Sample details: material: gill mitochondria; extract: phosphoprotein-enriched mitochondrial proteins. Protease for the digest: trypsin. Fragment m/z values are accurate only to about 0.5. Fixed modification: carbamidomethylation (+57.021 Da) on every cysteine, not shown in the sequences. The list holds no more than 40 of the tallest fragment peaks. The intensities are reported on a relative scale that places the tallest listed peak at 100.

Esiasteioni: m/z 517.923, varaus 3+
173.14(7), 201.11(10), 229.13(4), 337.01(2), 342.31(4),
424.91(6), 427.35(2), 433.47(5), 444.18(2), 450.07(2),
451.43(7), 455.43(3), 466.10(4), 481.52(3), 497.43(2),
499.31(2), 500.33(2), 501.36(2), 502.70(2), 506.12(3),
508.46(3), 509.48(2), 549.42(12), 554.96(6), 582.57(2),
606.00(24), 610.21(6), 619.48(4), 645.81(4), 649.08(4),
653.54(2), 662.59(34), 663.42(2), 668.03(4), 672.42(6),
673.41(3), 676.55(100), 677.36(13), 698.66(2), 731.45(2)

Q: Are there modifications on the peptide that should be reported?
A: Modifications to report: none.

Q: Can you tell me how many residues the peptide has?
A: A total of 14 residues.

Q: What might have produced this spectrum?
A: {"TVNEFLSSHGFSAR": "confident"}

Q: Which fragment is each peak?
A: 173.14 = a(2); 201.11 = b(2); 229.13 = y(2)-17; 424.91 = y(8)^2; 444.18 = b(4); 508.46 = b(9)^2; 554.96 = y(10)^2; 619.48 = y(11)^2; 676.55 = y(12)^2

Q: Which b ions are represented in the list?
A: b2, b4 and b9.

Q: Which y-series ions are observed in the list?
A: y8, y10, y11 and y12.

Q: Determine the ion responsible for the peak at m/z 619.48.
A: m/z 619.48 represents y(11)^2, namely the last 11 residues (EFLSSHGFSAR), charge 2+.